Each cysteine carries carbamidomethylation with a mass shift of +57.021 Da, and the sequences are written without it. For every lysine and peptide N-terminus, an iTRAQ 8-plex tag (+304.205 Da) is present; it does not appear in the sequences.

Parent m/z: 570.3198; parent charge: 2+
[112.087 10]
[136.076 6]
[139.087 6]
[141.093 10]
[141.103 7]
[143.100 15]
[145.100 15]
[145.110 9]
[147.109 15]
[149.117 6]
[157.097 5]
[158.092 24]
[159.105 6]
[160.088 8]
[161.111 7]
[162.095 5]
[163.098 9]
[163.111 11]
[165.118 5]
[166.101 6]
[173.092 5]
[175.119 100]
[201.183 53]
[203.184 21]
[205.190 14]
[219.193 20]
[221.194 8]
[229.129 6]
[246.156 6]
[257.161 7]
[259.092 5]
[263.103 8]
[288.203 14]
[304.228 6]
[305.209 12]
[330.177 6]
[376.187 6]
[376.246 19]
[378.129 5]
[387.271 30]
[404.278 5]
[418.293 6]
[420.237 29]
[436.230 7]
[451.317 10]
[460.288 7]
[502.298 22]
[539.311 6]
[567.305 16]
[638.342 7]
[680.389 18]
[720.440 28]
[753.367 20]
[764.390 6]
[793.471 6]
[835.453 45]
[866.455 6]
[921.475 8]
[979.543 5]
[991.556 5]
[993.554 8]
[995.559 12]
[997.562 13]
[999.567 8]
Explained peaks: y1 175.119; y3 387.271; y1-NH3 158.092; y4 502.298; b4 753.367; b1 376.246; whole tag 305.209; immonium R-NH3 112.087; y2-NH3 257.161; b3 638.342; y6 764.390; b5 866.455; internal FDD 378.129
Assignment: AFDDLVR
Confidence: high, 98%
Modifications: only the fixed ones | Calculated monoisotopic mass: 1138.6289 Da | Precursor mass error: -3.4 ppm | Bond coverage: 5 of 6 | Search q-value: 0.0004 | Source protein: Putative aldo/keto reductase (MAE_00710, B0JFK6) | Protein's organism: Microcystis aeruginosa | Order taken from the database: F2-D3

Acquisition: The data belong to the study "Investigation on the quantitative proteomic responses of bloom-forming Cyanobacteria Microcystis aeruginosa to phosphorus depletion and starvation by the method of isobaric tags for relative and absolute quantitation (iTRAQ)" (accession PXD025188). Biological source: Microcystis aeruginosa. Experimental condition: strain: FACHB-905; material: cells; medium: BG-11 with varied phosphorus; time: 7 days; mixed conditions: phosphorus 5.4 mg/L (2 replicates), 0.054 mg/L (3 replicates), 0 mg/L (3 replicates); fraction: SCX fraction 5. Peptides were produced with trypsin as the protease. Instrument = Q Exactive HF; fragmentation = HCD.